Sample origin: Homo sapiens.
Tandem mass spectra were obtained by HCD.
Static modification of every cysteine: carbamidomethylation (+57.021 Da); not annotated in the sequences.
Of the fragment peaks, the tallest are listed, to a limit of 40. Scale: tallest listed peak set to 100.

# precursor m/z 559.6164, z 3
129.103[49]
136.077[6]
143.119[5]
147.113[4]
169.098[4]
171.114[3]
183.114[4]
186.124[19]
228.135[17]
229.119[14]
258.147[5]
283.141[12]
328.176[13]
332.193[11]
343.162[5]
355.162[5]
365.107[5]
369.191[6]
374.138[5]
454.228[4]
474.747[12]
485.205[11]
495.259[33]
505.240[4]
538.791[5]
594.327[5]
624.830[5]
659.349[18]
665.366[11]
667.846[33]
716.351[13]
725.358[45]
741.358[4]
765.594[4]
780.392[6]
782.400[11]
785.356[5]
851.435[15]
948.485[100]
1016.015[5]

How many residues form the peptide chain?
Residue count: 17.

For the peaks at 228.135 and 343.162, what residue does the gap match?
The distance between the peaks is 115.027, which fits the residue mass of aspartate (D), 115.027.

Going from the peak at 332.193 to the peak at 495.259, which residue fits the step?
Observed difference: 163.066. Matching residue: tyrosine (Y). Residue mass: 163.063.

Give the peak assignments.
  147.113 y1
  332.193 y3
  495.259 y4
  594.327 y5
  665.366 y6
  780.392 y7
  851.435 y8
  948.485 y9
  474.747 y9++
  538.791 y10++
  667.846 y13++
  725.358 y14++
  228.135 b3
  343.162 b4
  129.103 y1-H2O
  258.147 y2-NH3
  716.351 y14-H2O++
  143.119 int. GL-CO
  169.098 int. PA
  171.114 int. GL
  186.124 int. GK
  229.119 int. LD
  355.162 int. PADA
  136.077 Imm-Y

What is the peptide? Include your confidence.
GGLDSNGKPADAVYGQK
Match probability: 99%
Could also be: none close

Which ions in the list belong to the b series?
b3 and b4.

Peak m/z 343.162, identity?
The m/z 343.162 peak is b4, meaning the first 4 residues (GGLD), charge 1+.

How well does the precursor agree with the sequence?
Using the theoretical m/z of 559.6128, one obtains an error of +6.4 ppm.

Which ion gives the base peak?
The peak at m/z 948.485 belongs to y9, i.e. the last 9 residues (PADAVYGQK), charge 1+.